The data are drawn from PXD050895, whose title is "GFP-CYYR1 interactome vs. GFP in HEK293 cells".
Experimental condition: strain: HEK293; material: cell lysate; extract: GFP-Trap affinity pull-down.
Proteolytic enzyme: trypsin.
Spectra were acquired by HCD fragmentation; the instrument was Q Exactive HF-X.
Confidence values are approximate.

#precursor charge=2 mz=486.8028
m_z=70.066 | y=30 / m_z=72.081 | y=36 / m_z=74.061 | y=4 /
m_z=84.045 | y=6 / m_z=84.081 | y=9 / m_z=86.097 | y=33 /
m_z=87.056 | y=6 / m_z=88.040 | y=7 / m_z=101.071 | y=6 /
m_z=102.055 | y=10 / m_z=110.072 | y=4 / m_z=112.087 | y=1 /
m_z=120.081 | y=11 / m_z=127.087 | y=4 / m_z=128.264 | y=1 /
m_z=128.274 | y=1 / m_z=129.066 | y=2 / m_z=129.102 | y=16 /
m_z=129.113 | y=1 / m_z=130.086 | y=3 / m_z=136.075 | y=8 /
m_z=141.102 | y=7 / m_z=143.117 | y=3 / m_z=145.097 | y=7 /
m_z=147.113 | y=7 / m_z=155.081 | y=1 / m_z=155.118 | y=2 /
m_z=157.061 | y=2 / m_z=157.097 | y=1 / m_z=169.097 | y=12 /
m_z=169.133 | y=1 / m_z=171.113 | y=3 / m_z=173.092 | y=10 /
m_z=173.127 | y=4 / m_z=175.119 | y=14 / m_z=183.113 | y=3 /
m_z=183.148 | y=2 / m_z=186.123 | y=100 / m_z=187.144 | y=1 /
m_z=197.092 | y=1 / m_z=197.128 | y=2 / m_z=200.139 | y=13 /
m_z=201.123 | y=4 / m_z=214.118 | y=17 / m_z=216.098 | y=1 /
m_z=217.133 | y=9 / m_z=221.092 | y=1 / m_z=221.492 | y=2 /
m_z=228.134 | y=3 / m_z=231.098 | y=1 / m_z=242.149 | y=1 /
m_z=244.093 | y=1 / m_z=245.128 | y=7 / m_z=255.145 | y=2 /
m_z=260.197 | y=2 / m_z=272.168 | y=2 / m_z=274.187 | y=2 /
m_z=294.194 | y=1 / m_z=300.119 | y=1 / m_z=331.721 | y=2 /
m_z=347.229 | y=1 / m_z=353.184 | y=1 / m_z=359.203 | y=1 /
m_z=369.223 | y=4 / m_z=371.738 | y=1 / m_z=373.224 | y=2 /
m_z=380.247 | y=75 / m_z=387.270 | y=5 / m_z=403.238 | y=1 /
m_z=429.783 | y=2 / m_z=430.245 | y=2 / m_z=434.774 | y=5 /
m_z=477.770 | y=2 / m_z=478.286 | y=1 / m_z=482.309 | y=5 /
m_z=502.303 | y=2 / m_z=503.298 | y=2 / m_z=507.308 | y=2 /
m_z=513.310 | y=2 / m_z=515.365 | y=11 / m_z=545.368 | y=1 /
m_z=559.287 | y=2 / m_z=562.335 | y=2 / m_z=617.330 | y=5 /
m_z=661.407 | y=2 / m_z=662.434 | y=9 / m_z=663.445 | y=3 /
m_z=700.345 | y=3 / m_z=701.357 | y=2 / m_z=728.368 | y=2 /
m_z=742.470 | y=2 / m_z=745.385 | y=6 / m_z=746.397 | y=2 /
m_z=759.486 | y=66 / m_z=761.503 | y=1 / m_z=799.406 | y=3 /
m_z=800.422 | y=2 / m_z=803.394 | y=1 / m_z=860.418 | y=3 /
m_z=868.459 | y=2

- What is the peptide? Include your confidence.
  NVPFKIVR
Certainty: 99%

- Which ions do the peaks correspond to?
  y1: 175.119
y2: 274.187
y3: 387.270
y4: 515.365
y5: 662.434
y5 2+: 331.721
y6: 759.486
y6 2+: 380.247
y7 2+: 429.783
b2: 214.118
y6-NH3 2+: 371.738
b2-NH3: 197.092
a1: 87.056
a2: 186.123
parent-NH3 2+: 478.286
internal VP-CO: 169.133
internal VP: 197.128
internal PF-CO: 217.133
internal PF: 245.128
internal PFK: 373.224
Imm-P: 70.066
Imm-V: 72.081
Imm-K-NH3: 84.081
Imm-L/I: 86.097
Imm-R-NH3: 112.087
Imm-F: 120.081
Imm-R: 129.113

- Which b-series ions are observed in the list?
  b2.

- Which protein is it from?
  Stress-70 protein, mitochondrial (HSPA9, P38646), residues 139 to 146.

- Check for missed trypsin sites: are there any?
  Uncut after K5; total 1.

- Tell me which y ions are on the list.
  y1, y2, y3, y4, y5, y6 and y7.